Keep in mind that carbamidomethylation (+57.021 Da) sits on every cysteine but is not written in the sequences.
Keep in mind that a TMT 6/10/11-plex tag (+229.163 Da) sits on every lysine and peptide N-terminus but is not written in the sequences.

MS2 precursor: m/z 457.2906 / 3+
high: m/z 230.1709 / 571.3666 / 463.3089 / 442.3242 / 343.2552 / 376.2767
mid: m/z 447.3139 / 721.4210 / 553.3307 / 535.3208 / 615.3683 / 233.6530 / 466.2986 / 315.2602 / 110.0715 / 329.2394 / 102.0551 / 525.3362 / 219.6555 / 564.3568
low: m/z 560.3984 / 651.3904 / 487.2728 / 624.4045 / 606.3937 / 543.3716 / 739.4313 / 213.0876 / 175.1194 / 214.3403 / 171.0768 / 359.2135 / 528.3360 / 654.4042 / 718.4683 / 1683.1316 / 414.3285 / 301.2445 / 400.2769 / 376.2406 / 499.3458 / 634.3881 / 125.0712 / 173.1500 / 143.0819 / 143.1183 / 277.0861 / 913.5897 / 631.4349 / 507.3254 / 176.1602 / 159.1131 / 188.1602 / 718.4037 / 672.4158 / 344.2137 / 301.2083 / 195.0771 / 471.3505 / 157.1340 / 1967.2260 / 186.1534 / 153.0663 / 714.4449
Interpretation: VHSVSALAK
How sure: 0.99
Theoretical neutral mass: 1368.8495 Da
Mass error: +0.4 ppm
Bonds covered: 8 of 8
Observed mass: 1368.850 Da
Peak identities:
mz,ion
230.1709,cleaved tag
376.2767,y1
447.3139,y2
721.4210,b5-H2O
553.3307,b3
535.3208,b3-H2O
233.6530,b2^2+
466.2986,b2
110.0715,imm. H
329.2394,b1
525.3362,a3
560.3984,y3
543.3716,y3-NH3
739.4313,b5
718.4683,y5
301.2445,a1
634.3881,b4-H2O
631.4349,y4

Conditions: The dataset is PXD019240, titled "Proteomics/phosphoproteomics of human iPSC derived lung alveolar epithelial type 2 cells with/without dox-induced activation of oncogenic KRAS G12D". The biological material was derived from Homo sapiens. Sample conditions: strain: iPSC line with NKX2-1 GFP and SFTPC tdTomato reporters; material: iPSC-derived alveolar epithelial type 2 cells; genotype: doxycycline-inducible KRAS G12D in AAVS1; extract: whole proteome; tmt mix: doxycycline vs vehicle. The proteins underwent trypsin digestion. Instrument | Q Exactive HF-X. Peaks come from MaxQuant's processed lists, in which most multiply charged fragments are given as 1+.